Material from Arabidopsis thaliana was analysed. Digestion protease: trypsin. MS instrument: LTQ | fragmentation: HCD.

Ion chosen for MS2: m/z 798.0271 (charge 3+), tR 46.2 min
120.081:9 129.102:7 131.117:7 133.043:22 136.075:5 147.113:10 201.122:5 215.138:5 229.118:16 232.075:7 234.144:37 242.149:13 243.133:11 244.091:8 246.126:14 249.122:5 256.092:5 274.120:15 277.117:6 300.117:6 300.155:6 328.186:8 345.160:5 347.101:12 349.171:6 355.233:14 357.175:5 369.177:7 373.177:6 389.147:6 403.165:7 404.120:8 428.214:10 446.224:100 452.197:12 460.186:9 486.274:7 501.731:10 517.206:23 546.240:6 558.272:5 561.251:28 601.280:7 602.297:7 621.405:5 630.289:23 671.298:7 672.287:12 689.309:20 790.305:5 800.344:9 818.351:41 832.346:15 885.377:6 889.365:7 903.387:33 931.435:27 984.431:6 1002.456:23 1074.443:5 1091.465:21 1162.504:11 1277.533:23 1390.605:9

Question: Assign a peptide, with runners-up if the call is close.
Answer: LC[Carbamidomethyl]DQISDAVLDAC[Carbamidomethyl]LEQDPDSK, 99%

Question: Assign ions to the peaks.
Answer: 129.102 y_1-18; 133.043 imm C(cam); 147.113 y_1; 201.122 IS internal; 215.138 LE-28 internal; 229.118 LD internal; 232.075 AC[Carbamidomethyl] internal; 234.144 y_2; 242.149 QI internal; 243.133 LE internal; 244.091 DQ internal; 246.126 a_2; 274.120 b_2; 300.117 PDS internal; 300.155 LDA internal; 328.186 VLD internal; 345.160 y_6^2; 347.101 DAC[Carbamidomethyl] internal; 349.171 y_3; 357.175 DQI internal; 389.147 b_3; 403.165 C[Carbamidomethyl]LE internal; 404.120 C[Carbamidomethyl]DQ internal; 428.214 y_4-18; 446.224 y_4; 460.186 LDAC[Carbamidomethyl] internal; 517.206 b_4; 546.240 y_9^2; 561.251 y_5; 602.297 a_5; 630.289 b_5; 671.298 y_6-18; 672.287 y_6-17; 689.309 y_6; 800.344 y_7-18; 818.351 y_7; 832.346 b_7; 885.377 b_8-18; 903.387 b_8; 931.435 y_8; 1002.456 b_9; 1074.443 y_9-17; 1091.465 y_9; 1162.504 y_10; 1277.533 y_11; 1390.605 y_12

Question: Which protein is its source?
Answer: S-adenosylmethionine synthase 1 (SAM1, P23686), residues 19 to 39 (other genes whose proteins hold it: 3).

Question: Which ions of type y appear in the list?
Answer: y1, y2, y3, y4, y5, y6, y7, y8, y9, y10, y11 and y12.

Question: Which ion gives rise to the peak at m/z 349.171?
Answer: The m/z 349.171 peak is y_3, meaning the last 3 residues (DSK), charge 1+.